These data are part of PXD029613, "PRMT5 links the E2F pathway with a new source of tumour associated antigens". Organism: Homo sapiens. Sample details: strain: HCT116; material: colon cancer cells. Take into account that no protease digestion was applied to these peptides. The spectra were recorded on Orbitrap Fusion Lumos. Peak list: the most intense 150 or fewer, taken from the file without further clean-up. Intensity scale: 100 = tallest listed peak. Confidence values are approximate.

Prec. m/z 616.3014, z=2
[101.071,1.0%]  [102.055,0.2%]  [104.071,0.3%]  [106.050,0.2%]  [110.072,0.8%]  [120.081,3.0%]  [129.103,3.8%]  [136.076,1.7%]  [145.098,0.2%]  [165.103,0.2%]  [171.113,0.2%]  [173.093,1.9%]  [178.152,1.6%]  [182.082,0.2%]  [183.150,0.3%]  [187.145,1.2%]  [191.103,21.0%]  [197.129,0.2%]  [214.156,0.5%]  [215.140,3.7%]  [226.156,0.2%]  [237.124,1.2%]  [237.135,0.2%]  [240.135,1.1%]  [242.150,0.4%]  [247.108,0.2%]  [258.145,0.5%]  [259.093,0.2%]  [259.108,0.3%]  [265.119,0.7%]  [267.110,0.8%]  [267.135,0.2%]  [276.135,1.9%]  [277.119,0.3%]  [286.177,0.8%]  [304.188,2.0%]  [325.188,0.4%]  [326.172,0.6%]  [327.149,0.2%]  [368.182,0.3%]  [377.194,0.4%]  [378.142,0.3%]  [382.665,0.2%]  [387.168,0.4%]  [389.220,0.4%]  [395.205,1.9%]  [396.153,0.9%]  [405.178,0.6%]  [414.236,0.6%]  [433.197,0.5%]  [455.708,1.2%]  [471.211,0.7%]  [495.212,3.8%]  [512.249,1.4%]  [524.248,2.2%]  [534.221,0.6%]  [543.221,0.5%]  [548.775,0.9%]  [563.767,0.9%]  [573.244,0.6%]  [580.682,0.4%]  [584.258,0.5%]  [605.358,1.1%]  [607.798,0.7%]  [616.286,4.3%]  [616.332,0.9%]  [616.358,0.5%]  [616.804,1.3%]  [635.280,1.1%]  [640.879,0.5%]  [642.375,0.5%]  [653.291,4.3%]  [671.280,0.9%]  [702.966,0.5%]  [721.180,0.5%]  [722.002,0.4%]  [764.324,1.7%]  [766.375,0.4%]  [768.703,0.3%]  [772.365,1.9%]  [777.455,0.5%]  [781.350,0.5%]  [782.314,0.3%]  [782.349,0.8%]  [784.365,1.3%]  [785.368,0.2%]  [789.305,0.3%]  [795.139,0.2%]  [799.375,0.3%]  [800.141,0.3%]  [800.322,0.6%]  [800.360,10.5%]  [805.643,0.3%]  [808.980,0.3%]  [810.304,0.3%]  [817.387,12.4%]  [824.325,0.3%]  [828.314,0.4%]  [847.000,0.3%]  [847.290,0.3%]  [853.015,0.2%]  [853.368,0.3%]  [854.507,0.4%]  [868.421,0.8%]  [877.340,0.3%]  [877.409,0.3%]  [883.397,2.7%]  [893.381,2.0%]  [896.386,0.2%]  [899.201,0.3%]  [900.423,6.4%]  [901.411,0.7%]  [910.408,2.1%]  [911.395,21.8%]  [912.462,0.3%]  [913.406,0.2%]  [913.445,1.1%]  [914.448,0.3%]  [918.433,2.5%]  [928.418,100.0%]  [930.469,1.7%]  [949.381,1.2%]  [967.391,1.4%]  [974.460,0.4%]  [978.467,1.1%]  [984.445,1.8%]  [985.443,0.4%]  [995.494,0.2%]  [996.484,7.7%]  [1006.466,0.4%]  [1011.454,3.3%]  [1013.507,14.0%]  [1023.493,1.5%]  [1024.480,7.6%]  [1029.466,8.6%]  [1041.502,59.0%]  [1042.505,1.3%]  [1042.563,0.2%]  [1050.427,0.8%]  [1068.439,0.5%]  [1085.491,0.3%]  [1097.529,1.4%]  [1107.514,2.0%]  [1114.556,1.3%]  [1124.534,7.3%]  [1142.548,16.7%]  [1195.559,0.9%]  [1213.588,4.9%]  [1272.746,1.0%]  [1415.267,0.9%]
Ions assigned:
y2+ +TA: 191.103
y3+ +I: 304.188
y8+: 974.460
b2+ +KE: 258.145
b3+ +H: 395.205
b4+ +E: 524.248
b5+ +E: 653.291
b5++: 327.149
b6+ +F: 800.360
b7+ +Q: 928.418
b8+ +I: 1041.502
b9+ +T: 1142.548
y2-H2O+: 173.093
y3-H2O+: 286.177
y4-H2O+: 414.236
y9-H2O+: 1085.491
b2-H2O+: 240.135
b3-H2O+: 377.194
b5-H2O+: 635.280
b6-H2O+: 782.349
b7-H2O+: 910.408
b7-NH3+: 911.395
b7-H2O++: 455.708
b8-H2O+: 1023.493
b8-NH3+: 1024.480
b8-H2O++: 512.249
b9-H2O+: 1124.534
a6+: 772.365
a7+: 900.423
a8+: 1013.507
a9+: 1114.556
int IT-CO: 187.145
int IT-H2O: 197.129
int QI-CO: 214.156
int IT: 215.140
int QI: 242.150
int EE: 259.093
int EF-H2O: 259.108
int EH: 267.110
int FQ: 276.135
int EF: 277.119
int EHE-H2O: 378.142
int EFQ-H2O: 387.168
int FQI: 389.220
int EHE: 396.153
int EFQ: 405.178
int EEFQ: 534.221
int HEEF: 543.221
imm(Q): 101.071
imm(E): 102.055
imm(H): 110.072
imm(F): 120.081
b8+ 13C: 1042.505
Best candidate: KEHEEFQITA (99%)
Elemental formula: C54H82N14O19; Monoisotopic mass: 1230.5881 Da; Error: +0.1 ppm; Share of listed intensity explained: 74%; Backbone bonds with an ion: 8 of 9; Measured neutral mass: 1230.588 Da; Residues the ladder does not order: K1-E2